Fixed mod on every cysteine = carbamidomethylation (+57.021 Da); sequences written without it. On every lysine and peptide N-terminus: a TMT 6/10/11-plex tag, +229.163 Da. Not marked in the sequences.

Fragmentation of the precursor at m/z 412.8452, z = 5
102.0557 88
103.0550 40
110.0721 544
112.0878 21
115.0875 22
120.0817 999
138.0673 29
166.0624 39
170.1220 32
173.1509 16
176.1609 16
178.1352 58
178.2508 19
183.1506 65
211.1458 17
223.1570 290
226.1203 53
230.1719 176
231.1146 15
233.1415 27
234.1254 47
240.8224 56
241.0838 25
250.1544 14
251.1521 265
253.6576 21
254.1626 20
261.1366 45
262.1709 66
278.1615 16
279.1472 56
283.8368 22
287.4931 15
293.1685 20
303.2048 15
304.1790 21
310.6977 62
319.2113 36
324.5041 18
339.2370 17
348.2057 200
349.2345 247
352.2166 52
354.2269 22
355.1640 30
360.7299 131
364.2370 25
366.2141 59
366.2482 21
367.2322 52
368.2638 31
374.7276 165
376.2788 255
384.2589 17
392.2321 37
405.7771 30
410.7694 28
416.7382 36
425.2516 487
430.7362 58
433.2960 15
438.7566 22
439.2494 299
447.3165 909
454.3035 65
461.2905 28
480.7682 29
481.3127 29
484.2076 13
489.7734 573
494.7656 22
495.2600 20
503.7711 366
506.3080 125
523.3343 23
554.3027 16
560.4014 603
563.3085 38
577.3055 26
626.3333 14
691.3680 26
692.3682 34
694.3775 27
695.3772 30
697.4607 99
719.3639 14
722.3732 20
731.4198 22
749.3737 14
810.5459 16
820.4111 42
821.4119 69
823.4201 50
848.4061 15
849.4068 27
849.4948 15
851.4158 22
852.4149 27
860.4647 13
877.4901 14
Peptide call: HRPQEEFPLHIAK, probability 99%
Elemental formula: C89[13C]8H152N24[15N]2O23; Precursor error: +7.9 ppm; Bonds covered: 12 of 12; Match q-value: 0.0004; Source protein: Molybdopterin oxidoreductase (Dhaf_2348, B8FTE5); Taxon: Desulfitobacterium hafniense; Order taken from the database: none
Fragment assignments: 376.2788 [y1] | 447.3165 [y2] | 560.4014 [y3] | 697.4607 [y4] | 349.2345 [y4^2] | 810.5459 [y5] | 405.7771 [y5^2] | 454.3035 [y6^2] | 303.2048 [y6^3] | 367.2322 [b1] | 523.3343 [b2] | 262.1709 [b2^2] | 310.6977 [b3^2] | 374.7276 [b4^2] | 250.1544 [b4^3] | 877.4901 [b5] | 439.2494 [b5^2] | 293.1685 [b5^3] | 503.7711 [b6^2] | 577.3055 [b7^2] | 506.3080 [b2-17] | 253.6576 [b2-17^2] | 731.4198 [b4-17] | 366.2141 [b4-17^2] | 860.4647 [b5-17] | 430.7362 [b5-17^2] | 494.7656 [b6-18^2] | 495.2600 [b6-17^2] | 339.2370 [a1] | 849.4948 [a5] | 183.1506 [internal PL-28] | 211.1458 [internal PL] | 223.1570 [internal LH-28] | 226.1203 [internal PQ] | 251.1521 [internal LH] | 254.1626 [internal RP] | 348.2057 [internal PLH] | 355.1640 [internal PQE] | 364.2370 [internal LHI] | 461.2905 [internal PLHI] | 484.2076 [internal PQEE] | 102.0557 [imm E] | 110.0721 [imm H] | 112.0878 [imm R-17] | 120.0817 [imm F] | 230.1719 [cleaved tag]

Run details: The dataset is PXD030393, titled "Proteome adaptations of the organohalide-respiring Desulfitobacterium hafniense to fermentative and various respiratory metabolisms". The sample analysed here came from Desulfitobacterium hafniense DCB-2. Conditions of this sample: strain: DCB-2; material: cells; extract: OFF-Gel peptide fraction; fraction: 09. Cleavage enzyme: trypsin. Data were collected with HCD fragmentation on Orbitrap Fusion Lumos.